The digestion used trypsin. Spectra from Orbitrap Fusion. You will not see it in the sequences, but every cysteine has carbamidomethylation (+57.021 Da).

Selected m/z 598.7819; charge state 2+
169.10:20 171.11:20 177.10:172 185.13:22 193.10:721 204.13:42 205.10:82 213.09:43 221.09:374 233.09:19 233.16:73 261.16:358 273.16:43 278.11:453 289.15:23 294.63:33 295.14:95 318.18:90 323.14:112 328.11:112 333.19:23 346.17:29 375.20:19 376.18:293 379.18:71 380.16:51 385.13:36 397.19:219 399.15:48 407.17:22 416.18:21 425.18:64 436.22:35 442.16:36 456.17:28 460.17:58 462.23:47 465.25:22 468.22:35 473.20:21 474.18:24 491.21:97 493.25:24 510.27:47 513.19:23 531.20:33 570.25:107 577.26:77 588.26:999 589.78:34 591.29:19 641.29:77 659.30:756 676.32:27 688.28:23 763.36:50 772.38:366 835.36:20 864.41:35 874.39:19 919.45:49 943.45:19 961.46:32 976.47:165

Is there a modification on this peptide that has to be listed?
Modifications to report: none.

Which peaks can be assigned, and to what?
204.13 y2
261.16 y3
376.18 y4
491.21 y5
588.26 y6
294.63 y6^2
659.30 y7
772.38 y8
919.45 y9
976.47 y10
221.09 b2
278.11 b3
425.18 b4
473.20 y5-H2O
474.18 y5-NH3
570.25 y6-H2O
641.29 y7-H2O
407.17 b4-H2O
591.29 b6-H2O
193.10 a2
397.19 a4
589.78 parent-H2O^2
169.10 int(AP)
177.10 int(GF-CO)
185.13 int(IA)
205.10 int(GF)
213.09 int(PD)
318.18 int(GFI)
328.11 int(PDD)
385.13 int(PDDG)
399.15 int(APDD)
442.16 int(PDDGG)

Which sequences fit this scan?
1. GYGFIAPDDGGK 0.99